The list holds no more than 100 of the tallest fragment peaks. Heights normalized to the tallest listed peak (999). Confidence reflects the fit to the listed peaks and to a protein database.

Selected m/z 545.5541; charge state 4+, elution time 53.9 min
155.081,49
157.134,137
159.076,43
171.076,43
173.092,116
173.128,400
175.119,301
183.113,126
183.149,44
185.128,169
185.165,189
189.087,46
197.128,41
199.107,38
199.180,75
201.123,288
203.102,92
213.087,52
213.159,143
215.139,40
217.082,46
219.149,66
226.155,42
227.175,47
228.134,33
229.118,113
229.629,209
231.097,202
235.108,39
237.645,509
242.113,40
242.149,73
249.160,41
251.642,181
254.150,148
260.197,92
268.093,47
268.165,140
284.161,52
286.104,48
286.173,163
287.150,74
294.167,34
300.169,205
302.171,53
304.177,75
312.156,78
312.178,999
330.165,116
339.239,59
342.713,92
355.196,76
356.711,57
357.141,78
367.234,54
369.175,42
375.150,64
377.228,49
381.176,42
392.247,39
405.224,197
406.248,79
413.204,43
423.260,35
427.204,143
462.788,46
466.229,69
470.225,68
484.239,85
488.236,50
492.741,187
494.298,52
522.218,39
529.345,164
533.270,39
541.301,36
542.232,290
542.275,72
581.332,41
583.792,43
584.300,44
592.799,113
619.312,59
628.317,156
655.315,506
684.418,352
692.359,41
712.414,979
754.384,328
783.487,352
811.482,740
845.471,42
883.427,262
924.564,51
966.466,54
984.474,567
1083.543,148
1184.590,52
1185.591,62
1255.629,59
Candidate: FRTPPLVIATVTEVLDDHR
Conf.: confident, 99%
Not ruled out: none
Modifications: none
Molecular formula: C98H159N27O29
Calculated monoisotopic mass: 2178.1797 Da
Mass error: +3.5 ppm
Bonds covered: 17 of 18
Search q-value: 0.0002
Stretches of unproven order: F1-R2
Assigned peaks: y1 = 175.119, y2 = 312.178, y3 = 427.204, y4 = 542.232, y5 = 655.315, y6 = 754.384, y7 = 883.427, y8 = 984.474, y8++ = 492.741, y9 = 1083.543, y9++ = 542.275, y10 = 1184.590, y10++ = 592.799, y11 = 1255.629, y11++ = 628.317, b2 = 304.177, b3 = 405.224, b4++ = 251.642, b5++ = 300.169, b6 = 712.414, b6++ = 356.711, b7 = 811.482, b7++ = 406.248, b8 = 924.564, b8++ = 462.788, y2-H2O = 294.167, y8-H2O = 966.466, y9-H2O++ = 533.270, y10-H2O++ = 583.792, y11-H2O++ = 619.312, b2-NH3 = 287.150, a3 = 377.228, a6 = 684.418, a7 = 783.487, parent-NH3++++ = 541.301, int AT-H2O = 155.081, int IA-CO = 157.134, int AT = 173.092, int TV-CO = 173.128, int TV-H2O = 183.113, int IA = 185.128, int LV-CO = 185.165, int TP = 199.107, int TV = 201.123, int TE-CO = 203.102, int TE-H2O = 213.087, int LV = 213.159, int EV = 229.118, int TE = 231.097, int TVT-H2O = 284.161, int TVT = 302.171, int VTE-H2O = 312.156, int VTE = 330.165, y10 13C = 1185.591

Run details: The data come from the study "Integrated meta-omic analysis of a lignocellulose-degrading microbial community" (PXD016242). Sample conditions: organism: SEM1b microbial consortium (Ruminiclostridium thermocellum, Coprothermobacter proteolyticus, Methanothermobacter thermautotrophicus and others); material: cells from culture; medium: spruce cellulose medium; time: 23 h. enzyme=trypsin. Peptides were fragmented with HCD and the spectra were recorded on Q Exactive.